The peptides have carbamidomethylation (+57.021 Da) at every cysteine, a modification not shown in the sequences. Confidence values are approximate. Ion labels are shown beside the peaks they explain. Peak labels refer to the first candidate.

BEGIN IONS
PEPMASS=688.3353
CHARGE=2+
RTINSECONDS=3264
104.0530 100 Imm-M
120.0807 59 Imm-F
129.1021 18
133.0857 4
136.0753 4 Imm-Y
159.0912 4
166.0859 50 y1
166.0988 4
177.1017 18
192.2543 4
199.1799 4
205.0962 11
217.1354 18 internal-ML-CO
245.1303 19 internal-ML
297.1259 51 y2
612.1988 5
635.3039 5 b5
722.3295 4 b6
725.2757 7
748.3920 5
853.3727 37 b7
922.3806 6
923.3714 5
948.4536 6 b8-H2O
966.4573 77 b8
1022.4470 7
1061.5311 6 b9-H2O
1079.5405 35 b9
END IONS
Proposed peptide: IKDYDSMLIMF 0.98
Modifications: none
Formula: C63H98N12O18S2
Calculated monoisotopic mass: 1374.6563 Da
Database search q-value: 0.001
Protein match: Protein disulfide-isomerase (NEZAVI_LOCUS3568, A0A9P0H442)
Protein positions: 38-48
Organism: Nezara viridula
Observed mass: 1374.656 Da
Specificity: one end was not made by the enzyme
Order taken from the database: I1-D5

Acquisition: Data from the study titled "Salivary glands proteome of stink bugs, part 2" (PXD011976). Sample organism: Nezara viridula. Sample details: material: salivary glands; sex and stage: mature female; extract: soluble protein extract, trypsin digest. Digested with trypsin. Instrument for these spectra: Q Exactive Plus.